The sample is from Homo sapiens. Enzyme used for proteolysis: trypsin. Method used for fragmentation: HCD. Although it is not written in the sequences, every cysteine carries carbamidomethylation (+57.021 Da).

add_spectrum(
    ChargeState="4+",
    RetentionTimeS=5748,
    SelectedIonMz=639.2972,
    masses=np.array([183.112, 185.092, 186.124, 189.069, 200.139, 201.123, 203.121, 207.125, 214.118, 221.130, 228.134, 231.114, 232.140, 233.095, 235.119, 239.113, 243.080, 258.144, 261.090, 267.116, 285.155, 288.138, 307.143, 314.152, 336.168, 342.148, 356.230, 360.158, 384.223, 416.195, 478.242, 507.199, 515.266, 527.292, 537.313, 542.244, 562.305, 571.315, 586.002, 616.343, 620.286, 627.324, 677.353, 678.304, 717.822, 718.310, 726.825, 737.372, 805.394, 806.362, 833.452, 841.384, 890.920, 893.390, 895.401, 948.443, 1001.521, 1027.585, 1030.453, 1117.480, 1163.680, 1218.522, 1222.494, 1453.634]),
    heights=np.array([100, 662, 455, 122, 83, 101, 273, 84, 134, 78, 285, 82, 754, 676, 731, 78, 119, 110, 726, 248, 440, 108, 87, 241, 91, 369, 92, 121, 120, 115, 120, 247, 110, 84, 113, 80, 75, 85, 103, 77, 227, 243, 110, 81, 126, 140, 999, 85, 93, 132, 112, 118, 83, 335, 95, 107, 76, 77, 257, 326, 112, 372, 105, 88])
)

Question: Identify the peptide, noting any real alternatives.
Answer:
1. EMVMGLNVLDPHTSHSWLCDGR: very high

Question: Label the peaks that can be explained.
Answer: 232.140 (y2), 507.199 (y4), 620.286 (y5), 806.362 (y6), 893.390 (y7), 1030.453 (y8), 1117.480 (y9), 1218.522 (y10), 678.304 (y11 2+), 726.825 (y12 2+), 261.090 (b2), 360.158 (b3), 717.822 (y12-H2O 2+), 718.310 (y12-NH3 2+), 243.080 (b2-H2O), 342.148 (b3-H2O), 233.095 (a2), 186.124 (NV-CO internal), 189.069 (MG internal), 200.139 (LN-CO internal), 203.121 (MV-CO internal), 207.125 (PH-CO internal), 214.118 (NV internal), 228.134 (LN internal), 231.114 (MV internal), 235.119 (PH internal), 239.113 (HT internal), 285.155 (GLN internal), 288.138 (VMG internal), 336.168 (PHT internal), 384.223 (GLNV internal), 416.195 (MGLN internal)